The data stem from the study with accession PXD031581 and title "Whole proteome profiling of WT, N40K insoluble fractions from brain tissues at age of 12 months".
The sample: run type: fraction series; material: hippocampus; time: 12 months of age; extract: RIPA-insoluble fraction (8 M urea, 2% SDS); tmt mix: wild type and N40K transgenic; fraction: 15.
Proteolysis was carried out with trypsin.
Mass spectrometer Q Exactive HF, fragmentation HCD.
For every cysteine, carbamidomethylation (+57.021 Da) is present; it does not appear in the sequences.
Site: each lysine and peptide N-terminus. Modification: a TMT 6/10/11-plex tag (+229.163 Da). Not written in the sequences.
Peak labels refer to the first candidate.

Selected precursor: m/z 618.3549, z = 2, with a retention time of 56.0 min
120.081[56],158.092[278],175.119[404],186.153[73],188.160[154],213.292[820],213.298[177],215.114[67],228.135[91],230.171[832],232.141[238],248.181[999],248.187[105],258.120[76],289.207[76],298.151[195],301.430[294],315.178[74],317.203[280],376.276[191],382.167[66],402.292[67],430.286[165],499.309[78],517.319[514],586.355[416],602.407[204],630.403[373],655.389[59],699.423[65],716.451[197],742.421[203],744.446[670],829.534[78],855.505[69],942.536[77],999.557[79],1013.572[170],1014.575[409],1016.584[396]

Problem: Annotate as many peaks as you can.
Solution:
y1 +R 175.12
y2 +G 232.14
b1 +S 317.20
b2 +I 430.29
b3 +S 517.32
b4 +I 630.40
b5 +N 744.45
y1-NH3 158.09
y2-NH3 215.11
y3-CH4SO 315.18
y6-CH4SO 655.39
y7-CH4SO 742.42
y8-CH4SO 855.51
b3-H2O 499.31
a1 289.21
a2 402.29
a4 602.41
a5 716.45
precursor-CH4SO(2+) 586.36
whole tag 230.17

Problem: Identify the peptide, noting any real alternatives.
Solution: SISINLM[+15.9949]GR [very high]

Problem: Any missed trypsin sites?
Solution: Missed sites: 0.